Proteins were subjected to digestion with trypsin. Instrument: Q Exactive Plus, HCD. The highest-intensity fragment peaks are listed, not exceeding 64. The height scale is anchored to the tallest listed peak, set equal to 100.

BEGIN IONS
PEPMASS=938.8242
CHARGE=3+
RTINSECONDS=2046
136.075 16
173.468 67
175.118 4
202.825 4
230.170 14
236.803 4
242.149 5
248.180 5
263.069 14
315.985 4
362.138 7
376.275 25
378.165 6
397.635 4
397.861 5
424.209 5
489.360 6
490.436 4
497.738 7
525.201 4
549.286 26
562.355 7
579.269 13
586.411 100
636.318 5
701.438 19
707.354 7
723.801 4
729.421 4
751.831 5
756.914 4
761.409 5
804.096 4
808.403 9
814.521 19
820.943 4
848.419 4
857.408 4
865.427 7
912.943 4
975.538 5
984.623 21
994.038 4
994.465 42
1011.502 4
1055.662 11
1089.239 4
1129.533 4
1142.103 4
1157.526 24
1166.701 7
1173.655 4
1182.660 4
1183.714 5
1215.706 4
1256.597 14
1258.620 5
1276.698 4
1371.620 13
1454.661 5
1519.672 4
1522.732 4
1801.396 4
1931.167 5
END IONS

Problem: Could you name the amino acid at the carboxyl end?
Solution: Lysine (K).

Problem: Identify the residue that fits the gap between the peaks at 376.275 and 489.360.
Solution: Gap 113.085: leucine or isoleucine (L/I), residue mass 113.084.

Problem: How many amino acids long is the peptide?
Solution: Residues: 22.

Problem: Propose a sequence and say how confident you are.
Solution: [TMT6plex]-GFN[Deamidated]SATGEYVDM[Oxidation]IQAGILDPLK[TMT6plex]
ID confidence: 0.95

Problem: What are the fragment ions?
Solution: imm Y = 136.08, intact tag = 230.17, IQ internal = 242.15, DM[Oxidation] internal = 263.07, VDM[Oxidation] internal = 362.14, y1 = 376.28, YVD internal = 378.17, y2 = 489.36, YVDM[Oxidation] internal = 525.20, b3 = 549.29, y3 = 586.41, b4 = 636.32, y4 = 701.44, b5 = 707.35, b6 = 808.40, y5 = 814.52, b7 = 865.43, y7 = 984.62, b8 = 994.47, y8 = 1055.66, a9 = 1129.53, b9 = 1157.53, y9-NH3 = 1166.70, y9 = 1183.71, b10 = 1256.60, b11 = 1371.62, b12-CH4SO = 1454.66

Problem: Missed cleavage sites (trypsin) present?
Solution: No, none.

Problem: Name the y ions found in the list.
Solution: y1, y2, y3, y4, y5, y7, y8 and y9.